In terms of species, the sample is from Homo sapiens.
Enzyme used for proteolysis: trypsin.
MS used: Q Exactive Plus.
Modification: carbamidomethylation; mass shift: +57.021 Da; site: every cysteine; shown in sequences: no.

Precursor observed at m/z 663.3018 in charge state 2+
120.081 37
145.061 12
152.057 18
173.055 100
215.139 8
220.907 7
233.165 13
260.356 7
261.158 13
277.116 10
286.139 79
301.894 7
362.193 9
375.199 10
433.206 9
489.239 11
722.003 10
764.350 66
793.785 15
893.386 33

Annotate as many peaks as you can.
y2: 261.158
y3: 375.199
y4: 489.239
y7: 764.350
y8: 893.386
b1: 173.055
b2: 286.139
b3: 433.206
a1: 145.061
int(FE): 277.116
F immonium: 120.081

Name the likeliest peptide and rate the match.
[+43.0058]-ELFESSTNNNK, probability 0.90

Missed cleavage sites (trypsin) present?
No site was missed.

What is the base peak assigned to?
The peak at m/z 173.055 is assigned to b1, which represents the first residue (E), charge 1+.

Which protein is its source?
Unconventional myosin-VI (MYO6, Q9UM54), residues 619 to 629.

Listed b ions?
b1, b2 and b3.